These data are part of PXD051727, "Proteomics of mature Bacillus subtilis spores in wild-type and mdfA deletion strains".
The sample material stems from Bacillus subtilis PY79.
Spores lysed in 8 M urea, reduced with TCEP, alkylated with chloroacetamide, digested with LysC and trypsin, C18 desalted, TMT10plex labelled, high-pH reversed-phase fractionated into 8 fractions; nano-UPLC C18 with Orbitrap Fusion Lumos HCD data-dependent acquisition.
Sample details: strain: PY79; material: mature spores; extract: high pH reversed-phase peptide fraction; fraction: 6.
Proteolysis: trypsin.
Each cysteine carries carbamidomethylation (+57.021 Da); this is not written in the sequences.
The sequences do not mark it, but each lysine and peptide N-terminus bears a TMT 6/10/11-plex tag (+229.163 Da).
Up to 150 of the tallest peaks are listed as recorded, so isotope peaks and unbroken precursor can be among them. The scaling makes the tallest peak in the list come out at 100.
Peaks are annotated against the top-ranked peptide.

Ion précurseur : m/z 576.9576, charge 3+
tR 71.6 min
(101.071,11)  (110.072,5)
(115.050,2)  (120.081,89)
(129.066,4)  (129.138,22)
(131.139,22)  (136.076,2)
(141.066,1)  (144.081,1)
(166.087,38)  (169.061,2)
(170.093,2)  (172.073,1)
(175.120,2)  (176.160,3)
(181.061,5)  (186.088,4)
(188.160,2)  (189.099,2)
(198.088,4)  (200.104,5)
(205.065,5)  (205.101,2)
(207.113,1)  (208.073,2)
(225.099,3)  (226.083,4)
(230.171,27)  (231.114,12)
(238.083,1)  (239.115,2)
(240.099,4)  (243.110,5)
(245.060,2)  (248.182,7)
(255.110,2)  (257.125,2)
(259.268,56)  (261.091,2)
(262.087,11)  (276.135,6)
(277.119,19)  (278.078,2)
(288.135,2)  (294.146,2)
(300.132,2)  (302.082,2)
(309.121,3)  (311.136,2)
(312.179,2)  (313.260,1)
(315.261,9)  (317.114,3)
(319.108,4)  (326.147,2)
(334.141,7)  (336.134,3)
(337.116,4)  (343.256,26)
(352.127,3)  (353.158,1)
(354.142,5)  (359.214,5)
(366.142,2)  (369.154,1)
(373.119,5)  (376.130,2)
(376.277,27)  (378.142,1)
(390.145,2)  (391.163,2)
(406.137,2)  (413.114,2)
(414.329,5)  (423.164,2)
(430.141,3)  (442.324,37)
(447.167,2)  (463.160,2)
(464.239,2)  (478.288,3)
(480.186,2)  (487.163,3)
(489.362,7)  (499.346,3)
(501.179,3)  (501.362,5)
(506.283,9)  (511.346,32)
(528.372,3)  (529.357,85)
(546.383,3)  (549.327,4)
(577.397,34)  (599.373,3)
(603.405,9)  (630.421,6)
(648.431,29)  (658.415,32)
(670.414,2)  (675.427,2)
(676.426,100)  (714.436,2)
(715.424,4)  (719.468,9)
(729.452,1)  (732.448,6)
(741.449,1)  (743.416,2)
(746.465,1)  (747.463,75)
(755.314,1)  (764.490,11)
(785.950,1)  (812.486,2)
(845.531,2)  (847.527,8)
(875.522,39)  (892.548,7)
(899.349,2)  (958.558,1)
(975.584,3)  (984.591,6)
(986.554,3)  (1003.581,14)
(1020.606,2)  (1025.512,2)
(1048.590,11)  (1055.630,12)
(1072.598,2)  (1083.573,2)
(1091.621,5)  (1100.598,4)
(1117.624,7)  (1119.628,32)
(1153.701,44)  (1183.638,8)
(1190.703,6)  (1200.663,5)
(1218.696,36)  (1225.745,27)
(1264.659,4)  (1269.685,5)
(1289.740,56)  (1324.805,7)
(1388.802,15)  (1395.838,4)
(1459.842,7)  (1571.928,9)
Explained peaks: 166.087 -> y1 +F, 294.146 -> y2 +Q, 343.256 -> b1 +L, 442.324 -> b2 +V, 529.357 -> b3 +S, 676.426 -> b4 +F, 747.463 -> b5 +A, 875.522 -> b6 +Q, 1003.581 -> b7 +Q, 1117.624 -> b8 +N, 1264.659 -> b9 +M(ox), 276.135 -> y2-H2O, 277.119 -> y2-NH3, 334.141 -> y3-NH3, 391.163 -> y4-NH3, 511.346 -> b3-H2O, 658.415 -> b4-H2O, 729.452 -> b5-H2O, 986.554 -> b7-NH3, 1100.598 -> b8-NH3, 1200.663 -> b9-CH4SO, 315.261 -> a1, 414.329 -> a2, 501.362 -> a3, 648.431 -> a4, 719.468 -> a5, 847.527 -> a6, 975.584 -> a7, 115.050 -> internal GG, 172.073 -> internal GGG, 186.088 -> internal GQ, 200.104 -> internal AQ, 205.065 -> internal M(ox)G, 243.110 -> internal QN, 257.125 -> internal QQ, 262.087 -> internal NM(ox), 300.132 -> internal GGGQ, 319.108 -> internal NM(ox)G, 376.130 -> internal NM(ox)GG, 390.145 -> internal QNM(ox), 447.167 -> internal QNM(ox)G, 101.071 -> imm. Q, 120.081 -> imm. F, 230.171 -> whole tag, 129.138 -> tag reporter, 131.139 -> tag reporter
Top hit: LVSFAQQNM(ox)GGGQF - high, 99%
PTMs: oxidation on M9 | Formula: C73[13C]4H118N19[15N]O23S | Theoretical neutral mass: 1727.8504 Da | Precursor mass error: +0.3 ppm | Matched intensity: 56% | Bonds covered: 11 of 13 | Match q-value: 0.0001
Likely also present: KGM(ox)EQAVAVAIENLK, 4+, precursor 576.84. Ions: 376.277 -> y1, 489.362 -> y2, 603.405 -> y3, 732.448 -> y4, 845.531 -> y5, 1048.590 -> b5, 1119.628 -> b6, 1218.696 -> b7, 1289.740 -> b8, 1388.802 -> b9, 1459.842 -> b10